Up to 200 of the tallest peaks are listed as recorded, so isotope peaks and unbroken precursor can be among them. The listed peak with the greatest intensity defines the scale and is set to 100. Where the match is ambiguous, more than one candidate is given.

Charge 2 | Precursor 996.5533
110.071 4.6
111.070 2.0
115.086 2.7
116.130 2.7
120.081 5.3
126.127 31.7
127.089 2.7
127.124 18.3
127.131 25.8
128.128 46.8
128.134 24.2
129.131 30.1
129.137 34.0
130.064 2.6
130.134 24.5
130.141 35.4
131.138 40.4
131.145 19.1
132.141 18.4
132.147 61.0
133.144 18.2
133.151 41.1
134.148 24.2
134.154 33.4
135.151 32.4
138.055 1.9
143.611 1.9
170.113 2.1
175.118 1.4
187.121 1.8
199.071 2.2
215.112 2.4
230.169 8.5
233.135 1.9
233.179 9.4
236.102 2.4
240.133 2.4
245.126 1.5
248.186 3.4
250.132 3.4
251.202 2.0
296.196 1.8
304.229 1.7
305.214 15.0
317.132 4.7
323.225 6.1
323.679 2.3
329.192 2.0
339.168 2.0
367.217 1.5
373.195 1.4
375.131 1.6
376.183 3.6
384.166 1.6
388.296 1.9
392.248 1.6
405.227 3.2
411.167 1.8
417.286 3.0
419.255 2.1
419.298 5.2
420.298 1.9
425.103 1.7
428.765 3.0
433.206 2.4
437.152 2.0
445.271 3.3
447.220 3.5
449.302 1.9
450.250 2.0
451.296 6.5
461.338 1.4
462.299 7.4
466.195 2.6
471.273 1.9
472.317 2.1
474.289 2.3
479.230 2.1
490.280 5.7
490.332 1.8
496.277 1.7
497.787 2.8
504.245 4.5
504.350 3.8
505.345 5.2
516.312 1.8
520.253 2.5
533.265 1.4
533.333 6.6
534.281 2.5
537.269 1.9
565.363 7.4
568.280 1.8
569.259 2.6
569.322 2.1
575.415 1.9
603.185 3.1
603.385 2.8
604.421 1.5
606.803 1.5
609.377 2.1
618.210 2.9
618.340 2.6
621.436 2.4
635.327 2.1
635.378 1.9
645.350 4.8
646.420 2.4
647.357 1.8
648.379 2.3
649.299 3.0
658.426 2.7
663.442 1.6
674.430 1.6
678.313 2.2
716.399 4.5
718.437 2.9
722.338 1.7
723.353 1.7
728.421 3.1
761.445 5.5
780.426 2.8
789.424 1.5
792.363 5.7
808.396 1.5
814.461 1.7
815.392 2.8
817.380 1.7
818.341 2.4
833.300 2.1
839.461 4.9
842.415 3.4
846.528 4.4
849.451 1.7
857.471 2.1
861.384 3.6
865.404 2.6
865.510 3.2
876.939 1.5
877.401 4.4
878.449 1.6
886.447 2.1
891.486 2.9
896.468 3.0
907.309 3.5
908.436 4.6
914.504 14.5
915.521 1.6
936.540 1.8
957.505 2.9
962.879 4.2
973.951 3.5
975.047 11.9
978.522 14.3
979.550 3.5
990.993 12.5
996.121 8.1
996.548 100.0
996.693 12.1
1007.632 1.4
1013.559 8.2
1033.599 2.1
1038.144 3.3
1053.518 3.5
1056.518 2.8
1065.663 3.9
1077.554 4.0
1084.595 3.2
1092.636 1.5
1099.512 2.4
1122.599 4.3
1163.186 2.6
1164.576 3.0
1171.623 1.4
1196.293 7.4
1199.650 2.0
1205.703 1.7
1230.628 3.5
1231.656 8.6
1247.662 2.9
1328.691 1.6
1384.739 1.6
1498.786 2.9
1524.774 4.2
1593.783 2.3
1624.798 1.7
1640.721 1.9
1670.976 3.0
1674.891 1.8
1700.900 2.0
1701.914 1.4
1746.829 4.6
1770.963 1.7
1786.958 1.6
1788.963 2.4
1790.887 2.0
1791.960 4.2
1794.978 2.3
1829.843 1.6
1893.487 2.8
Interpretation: [TMTpro]-R[Deamidated]ALDFAVGEYNK[TMTpro]
Posterior probability: 90%
Other candidates: none in contention
Precursor mass error: -2.6 ppm | Bond coverage: 9 of 11 | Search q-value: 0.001 | From protein: Cystatin-C (CST3, P01034) | Species: Homo sapiens | Neutral mass: 1991.092 Da | Order taken from the database: V7-G8, N11-K12
Interpreted peaks:
120.081  Imm-F
126.127  tag reporter
127.124  tag reporter
127.131  tag reporter
128.128  tag reporter
128.134  tag reporter
129.131  tag reporter
129.137  tag reporter
130.134  tag reporter
130.141  tag reporter
131.138  tag reporter
131.145  tag reporter
132.141  tag reporter
132.147  tag reporter
133.144  tag reporter
133.151  tag reporter
134.148  tag reporter
134.154  tag reporter
135.151  tag reporter
305.214  cleaved tag
376.183  internal-LDF
433.206  internal-DFAV
447.220  internal-ALDF
462.299  b1
490.280  b6^2
505.345  a2
516.312  b2-NH3
533.333  b2
534.281  y7-NH3^2
565.363  y2
646.420  b3
728.421  y3
761.445  b4
839.461  y4-H2O
857.471  y4
891.486  b5-NH3
896.468  y5-H2O
979.550  b6
996.548  precursor^2
1013.559  y6
1084.595  y7
1231.656  y8
1247.662  b9-NH3
1328.691  y9-H2O
1524.774  b11-NH3

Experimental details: The material is from Homo sapiens. Conditions of this sample: run type: fraction series; material: spinal cord tissue; extract: high-pH reversed-phase peptide fraction; fraction: 86. Proteolysis was carried out with trypsin. Mass spectrometer Orbitrap Astral, fragmentation HCD.